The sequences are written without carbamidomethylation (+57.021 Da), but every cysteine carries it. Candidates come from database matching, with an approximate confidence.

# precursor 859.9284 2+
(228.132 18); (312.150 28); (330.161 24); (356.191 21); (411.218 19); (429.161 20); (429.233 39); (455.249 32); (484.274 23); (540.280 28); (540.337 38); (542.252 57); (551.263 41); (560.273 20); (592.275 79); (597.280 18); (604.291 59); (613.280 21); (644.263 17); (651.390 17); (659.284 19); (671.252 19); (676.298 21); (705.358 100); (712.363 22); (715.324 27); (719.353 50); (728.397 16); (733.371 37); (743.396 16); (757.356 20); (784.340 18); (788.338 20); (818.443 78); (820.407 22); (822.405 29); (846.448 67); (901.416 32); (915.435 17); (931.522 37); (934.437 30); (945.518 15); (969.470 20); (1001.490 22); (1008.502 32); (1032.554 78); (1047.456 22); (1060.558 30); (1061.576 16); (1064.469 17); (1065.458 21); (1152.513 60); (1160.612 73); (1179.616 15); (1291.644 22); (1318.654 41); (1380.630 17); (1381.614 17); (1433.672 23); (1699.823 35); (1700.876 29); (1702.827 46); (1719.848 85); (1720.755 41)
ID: VSVDEEELIIEVCGK
How sure: tentative, 50%
Lower-ranked matches: VSVDEEELLIEVCGK [tentative, 50%]
The sequence fits with Ile and with Leu.
Precursor neutral mass: 1717.842 Da
Peak identities for the leading candidate: y_5 (592.275), b_6 (659.284), y_6 (705.358), b_7 (788.338), y_7 (818.443), b_8 (901.416), y_8 (931.522), y_9 (1060.558), y_11 (1318.654), y_12 (1433.672)
Probable co-eluting peptide: IDTVMQSVLVEAEGTK, 2+, precursor 860.44. Ions: b_4 (429.233), b_5 (560.273), y_7 (733.371), y_9 (945.518), y_10 (1032.554), y_11 (1160.612)

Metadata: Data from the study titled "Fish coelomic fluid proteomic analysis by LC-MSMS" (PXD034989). For digestion, trypsin was used. Instrument: timsTOF Pro.